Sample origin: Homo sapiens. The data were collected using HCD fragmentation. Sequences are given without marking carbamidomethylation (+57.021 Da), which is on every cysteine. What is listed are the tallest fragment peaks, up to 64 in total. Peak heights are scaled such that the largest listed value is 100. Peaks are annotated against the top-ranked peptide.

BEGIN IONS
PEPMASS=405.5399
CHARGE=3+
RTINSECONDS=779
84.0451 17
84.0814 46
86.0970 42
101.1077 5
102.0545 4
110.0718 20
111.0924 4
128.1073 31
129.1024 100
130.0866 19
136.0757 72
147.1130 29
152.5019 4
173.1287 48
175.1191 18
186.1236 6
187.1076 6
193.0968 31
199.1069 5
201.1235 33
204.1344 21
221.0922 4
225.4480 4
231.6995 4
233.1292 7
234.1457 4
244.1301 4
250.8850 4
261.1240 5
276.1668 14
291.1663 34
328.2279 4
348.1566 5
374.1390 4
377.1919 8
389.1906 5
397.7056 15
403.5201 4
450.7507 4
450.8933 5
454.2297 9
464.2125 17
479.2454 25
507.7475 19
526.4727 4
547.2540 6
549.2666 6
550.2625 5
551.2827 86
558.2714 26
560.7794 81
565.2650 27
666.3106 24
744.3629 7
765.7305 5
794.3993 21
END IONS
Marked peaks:
imm(K-17): 84.0814
imm(K): 101.1077
y(1)-18: 129.1024
y(1)-17: 130.0866
imm(Y): 136.0757
y(1): 147.1130
a(2): 173.1287
y(2)-18: 186.1236
y(2)-17: 187.1076
int GY-28: 193.0968
b(2): 201.1235
y(2): 204.1344
int GY: 221.0922
int PY-28: 233.1292
int KD: 244.1301
int PY: 261.1240
y(3): 291.1663
int PYS: 348.1566
y(7)-17^2+: 389.1906
y(7)^2+: 397.7056
y(4): 454.2297
int GYKD: 464.2125
y(9)^2+: 507.7475
y(10)-18^2+: 549.2666
y(5): 551.2827
y(10)^2+: 558.2714
y(6): 666.3106
b(7)-17: 744.3629
y(7): 794.3993
Sequence: VTGYKDPYSGK
Reliability: near certain
Modified residues: none
Chemical formula: C55H83N13O18
Calculated monoisotopic mass: 1213.5979 Da
Intensity explained: 67%
Taxon: Homo sapiens
Order not fixed by the main ion series: G3-Y4